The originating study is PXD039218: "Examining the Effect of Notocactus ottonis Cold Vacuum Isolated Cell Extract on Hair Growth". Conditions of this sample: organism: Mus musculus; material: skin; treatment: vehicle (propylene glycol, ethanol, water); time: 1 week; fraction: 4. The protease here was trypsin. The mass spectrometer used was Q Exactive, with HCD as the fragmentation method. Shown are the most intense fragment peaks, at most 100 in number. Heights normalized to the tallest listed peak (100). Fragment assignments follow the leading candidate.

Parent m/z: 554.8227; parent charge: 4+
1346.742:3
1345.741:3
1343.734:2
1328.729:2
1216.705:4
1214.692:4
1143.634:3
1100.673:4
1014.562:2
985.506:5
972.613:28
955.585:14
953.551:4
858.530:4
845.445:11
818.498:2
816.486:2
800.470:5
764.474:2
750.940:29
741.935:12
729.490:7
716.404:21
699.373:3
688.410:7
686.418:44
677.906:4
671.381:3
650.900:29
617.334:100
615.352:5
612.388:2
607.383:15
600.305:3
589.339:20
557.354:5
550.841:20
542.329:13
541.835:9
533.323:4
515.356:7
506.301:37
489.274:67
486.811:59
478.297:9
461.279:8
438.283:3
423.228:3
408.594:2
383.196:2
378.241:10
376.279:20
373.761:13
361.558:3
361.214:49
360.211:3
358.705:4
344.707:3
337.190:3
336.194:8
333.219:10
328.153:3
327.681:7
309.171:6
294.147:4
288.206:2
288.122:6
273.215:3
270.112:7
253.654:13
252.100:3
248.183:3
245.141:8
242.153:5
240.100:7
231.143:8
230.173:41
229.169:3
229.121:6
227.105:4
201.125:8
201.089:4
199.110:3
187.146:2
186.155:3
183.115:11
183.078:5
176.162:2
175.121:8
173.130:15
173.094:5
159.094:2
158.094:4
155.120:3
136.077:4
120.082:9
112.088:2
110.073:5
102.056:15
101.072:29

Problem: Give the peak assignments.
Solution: 376.279: y1 | 373.761: y4++ | 438.283: y5++ | 972.613: y6 | 486.811: y6++ | 1100.673: y7 | 550.841: y7++ | 607.383: y8++ | 650.900: y9++ | 686.418: y10++ | 750.940: y11++ | 800.470: y12++ | 361.214: b1 | 489.274: b2 | 617.334: b3 | 716.404: b4 | 845.445: b5 | 515.356: y2-NH3 | 729.490: y4-NH3 | 858.530: y5-NH3 | 955.585: y6-NH3 | 478.297: y6-NH3++ | 541.835: y7-H2O++ | 542.329: y7-NH3++ | 677.906: y10-NH3++ | 741.935: y11-H2O++ | 600.305: b3-NH3 | 699.373: b4-NH3 | 985.506: b7-H2O | 333.219: a1 | 461.279: a2 | 589.339: a3 | 688.410: a4 | 173.094: int EA-CO | 173.130: int SL-CO | 183.078: int EA-H2O | 183.115: int SL-H2O | 199.110: int PE-CO | 201.089: int EA | 201.125: int SL | 227.105: int PE | 229.121: int VE | 242.153: int LQ | 270.112: int EAS-H2O | 288.122: int EAS | 328.153: int PET | 101.072: Q immonium | 102.056: E immonium | 112.088: R-NH3 immonium | 230.173: intact tag

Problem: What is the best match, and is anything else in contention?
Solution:
- (+229.16)-MQQVEASLQPETLRK(+229.16) (almost certain)

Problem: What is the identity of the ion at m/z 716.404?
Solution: The peak at m/z 716.404 is b4: the first 4 residues (MQQV), charge 1+.

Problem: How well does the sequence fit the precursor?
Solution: A theoretical m/z of 554.8173 puts the error at +9.8 ppm.

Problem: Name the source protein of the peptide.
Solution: Serine protease inhibitor A3C (Serpina3c, P29621, Mus musculus), residues 282 to 296; number of other genes with the same peptide: 5.

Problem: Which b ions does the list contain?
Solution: b1, b2, b3, b4 and b5.